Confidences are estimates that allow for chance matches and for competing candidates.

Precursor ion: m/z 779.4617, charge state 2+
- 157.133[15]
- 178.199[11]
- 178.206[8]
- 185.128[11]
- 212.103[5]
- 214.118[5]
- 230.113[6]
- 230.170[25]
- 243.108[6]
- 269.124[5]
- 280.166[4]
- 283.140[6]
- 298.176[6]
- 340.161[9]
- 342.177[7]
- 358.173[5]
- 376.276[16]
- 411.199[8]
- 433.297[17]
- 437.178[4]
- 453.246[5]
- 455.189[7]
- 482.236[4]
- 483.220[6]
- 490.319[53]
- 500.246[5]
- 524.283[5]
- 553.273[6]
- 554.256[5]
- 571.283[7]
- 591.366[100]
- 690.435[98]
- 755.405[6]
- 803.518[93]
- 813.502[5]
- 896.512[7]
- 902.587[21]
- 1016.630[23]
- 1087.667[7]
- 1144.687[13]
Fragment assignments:
376.276  y1
433.297  y2
490.319  y3
591.366  y4
690.435  y5
803.518  y6
902.587  y7
1016.630  y8
1087.667  y9
1144.687  y10
185.128  b2
755.405  b9
453.246  b6-H2O
524.283  b7-H2O
157.133  a2
212.103  internal AGT-H2O
214.118  internal NV
230.113  internal AGT
243.108  internal GAN
342.177  internal GANV
230.170  tag ion
Suggested sequence: AIAGTGANVIVTGGK[+229.1629]
Confidence: firm, 99%
Mods: a TMT 6/10/11-plex tag on K15
Precursor mass error: -0.0 ppm
Intensity explained: 82%
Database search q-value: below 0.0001
Observed mass: 1556.909 Da

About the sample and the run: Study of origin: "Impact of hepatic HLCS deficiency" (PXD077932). Biological source: Mus musculus. The sample: run type: fraction series; material: liver; genotype: Hlcs floxed; time: 24 h fasted; tmt mix: eGFP-injected control and iCre-injected Hlcs liver knockout; fraction: 13. Peptides were produced with trypsin as the protease. Fragment spectra were generated by HCD and measured on Orbitrap Fusion Lumos.